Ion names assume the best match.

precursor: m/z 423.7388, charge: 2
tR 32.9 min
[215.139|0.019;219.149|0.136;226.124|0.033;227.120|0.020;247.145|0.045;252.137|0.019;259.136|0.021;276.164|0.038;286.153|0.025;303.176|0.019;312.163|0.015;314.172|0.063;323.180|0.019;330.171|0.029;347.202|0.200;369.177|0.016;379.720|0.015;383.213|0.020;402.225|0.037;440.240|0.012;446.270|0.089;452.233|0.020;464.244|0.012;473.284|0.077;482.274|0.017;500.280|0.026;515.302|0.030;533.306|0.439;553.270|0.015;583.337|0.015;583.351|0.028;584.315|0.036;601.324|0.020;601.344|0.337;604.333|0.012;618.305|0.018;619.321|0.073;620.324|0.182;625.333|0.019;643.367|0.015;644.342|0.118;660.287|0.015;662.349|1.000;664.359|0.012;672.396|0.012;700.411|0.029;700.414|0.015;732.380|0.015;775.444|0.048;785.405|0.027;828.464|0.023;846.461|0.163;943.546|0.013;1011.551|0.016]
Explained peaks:
y2-NH3+ 259.136
y2+ 276.164
b3+ 314.172
y3-NH3+ 330.171
y3+ 347.202
y4+ 446.270
b5+ 500.280
y5-H2O+ 515.302
y5+ 533.306
y6-H2O+ 644.342
y6+ 662.349
y7+ 775.444
Best hit: ALESVATR, 99%
Bond coverage: 6 of 7; Protein match: NADH dehydrogenase [ubiquinone] 1 alpha subcomplex subunit 2 (ndufa2.L, A0A1L8GWZ4); Species: Xenopus laevis; Neutral mass: 845.463 Da; Residues the ladder does not order: T7-R8

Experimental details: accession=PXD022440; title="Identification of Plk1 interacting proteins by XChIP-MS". This one is from Xenopus laevis. The sample: material: chromatin immunoprecipitate from sperm nuclei replicated in egg extract; extract: formaldehyde cross-linked chromatin immunoprecipitation, in-gel tryptic digest. The enzyme used for digestion was trypsin. Spectra were acquired on TripleTOF 4600.